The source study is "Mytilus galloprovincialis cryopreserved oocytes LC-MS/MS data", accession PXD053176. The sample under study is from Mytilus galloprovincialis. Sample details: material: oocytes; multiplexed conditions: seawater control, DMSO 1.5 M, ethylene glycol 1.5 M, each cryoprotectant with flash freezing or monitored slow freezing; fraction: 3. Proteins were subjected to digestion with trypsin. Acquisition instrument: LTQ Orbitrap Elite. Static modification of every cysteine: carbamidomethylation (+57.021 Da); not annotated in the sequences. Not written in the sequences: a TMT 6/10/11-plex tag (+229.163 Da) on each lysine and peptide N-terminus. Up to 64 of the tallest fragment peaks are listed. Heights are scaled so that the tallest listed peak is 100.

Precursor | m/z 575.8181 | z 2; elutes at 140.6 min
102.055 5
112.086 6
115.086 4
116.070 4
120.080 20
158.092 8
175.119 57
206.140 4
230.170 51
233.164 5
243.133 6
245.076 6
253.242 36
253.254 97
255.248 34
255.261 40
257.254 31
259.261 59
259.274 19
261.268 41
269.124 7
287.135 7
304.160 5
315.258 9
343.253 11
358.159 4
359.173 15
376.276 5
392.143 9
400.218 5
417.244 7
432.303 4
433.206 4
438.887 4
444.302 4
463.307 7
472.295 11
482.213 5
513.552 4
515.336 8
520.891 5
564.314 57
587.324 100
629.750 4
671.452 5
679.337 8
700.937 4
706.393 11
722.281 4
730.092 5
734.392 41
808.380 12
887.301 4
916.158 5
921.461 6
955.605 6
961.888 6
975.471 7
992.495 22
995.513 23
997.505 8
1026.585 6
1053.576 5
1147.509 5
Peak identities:
ion	m/z
y(1)	175.119
y(2)	304.160
y(3)	417.244
y(4)	564.314
y(5)	679.337
y(6)	808.380
b(1)	343.253
b(2)	472.295
b(3)	587.324
b(4)	734.392
y(1)-NH3	158.092
y(2)-NH3	287.135
y(3)-NH3	400.218
a(1)	315.258
a(2)	444.302
a(4)	706.393
int(EDF)	392.143
E immonium	102.055
R-NH3 immonium	112.086
F immonium	120.080
intact tag	230.170
Peptide call: LEDFLER (99%)
Mods: only the fixed ones | Calculated monoisotopic mass: 1149.6233 Da | Mass error: -1.4 ppm | Bonds covered: 6 of 6 | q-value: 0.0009 | From protein: Small ribosomal subunit protein uS4 (MGAL_10B044863, A0A8B6H5I1) | Measured neutral mass: 1149.622 Da